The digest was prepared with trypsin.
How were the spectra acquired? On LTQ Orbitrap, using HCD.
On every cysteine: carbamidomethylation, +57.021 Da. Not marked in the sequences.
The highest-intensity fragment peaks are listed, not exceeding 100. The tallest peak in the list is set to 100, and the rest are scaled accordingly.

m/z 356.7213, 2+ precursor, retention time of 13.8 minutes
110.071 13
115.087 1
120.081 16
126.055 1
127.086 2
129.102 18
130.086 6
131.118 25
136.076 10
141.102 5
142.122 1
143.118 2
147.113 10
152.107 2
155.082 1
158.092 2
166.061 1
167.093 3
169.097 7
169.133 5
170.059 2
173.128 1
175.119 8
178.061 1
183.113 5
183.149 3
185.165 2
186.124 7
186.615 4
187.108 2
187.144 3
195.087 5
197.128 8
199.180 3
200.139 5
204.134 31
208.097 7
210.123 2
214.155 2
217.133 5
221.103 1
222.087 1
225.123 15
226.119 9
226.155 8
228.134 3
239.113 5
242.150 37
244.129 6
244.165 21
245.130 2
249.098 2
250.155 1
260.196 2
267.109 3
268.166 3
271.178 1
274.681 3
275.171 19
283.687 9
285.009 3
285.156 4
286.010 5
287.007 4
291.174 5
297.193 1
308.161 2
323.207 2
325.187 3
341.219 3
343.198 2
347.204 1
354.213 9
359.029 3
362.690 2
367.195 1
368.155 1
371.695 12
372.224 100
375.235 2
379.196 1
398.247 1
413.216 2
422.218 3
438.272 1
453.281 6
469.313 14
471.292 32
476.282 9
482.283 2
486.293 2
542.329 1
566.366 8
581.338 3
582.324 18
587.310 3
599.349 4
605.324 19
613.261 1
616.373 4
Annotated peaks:
147.113  y1 +K
204.134  y2 +G
275.171  y3 +A
372.224  y4 +P
186.615  y4²⁺
471.292  y5 +V
599.349  y6 +Q
242.150  b2 +LQ
341.219  b3 +V
438.272  b4 +P
129.102  y1-H2O
130.086  y1-NH3
186.124  y2-H2O
187.108  y2-NH3
354.213  y4-H2O
582.324  y6-NH3
225.123  b2-NH3
323.207  b3-H2O
214.155  a2
141.102  internal PA-CO
169.097  internal PA
169.133  internal VP-CO
197.128  internal VP
200.139  internal QV-CO
226.119  internal PAG
228.134  internal QV
268.166  internal VPA
325.187  internal QVP
Best candidate: LQVPAGK (99%)
Modifications: none; Molecular formula: C32H57N9O9; Theoretical neutral mass: 711.4279 Da; Precursor error: +0.2 ppm; Bonds covered: 6 of 6; Protein match: Intermembrane lipid transfer protein VPS13B (VPS13B, Q7Z7G8); Location: 3009-3015; Organism: Homo sapiens; Precursor neutral mass: 711.428 Da; Order taken from the database: none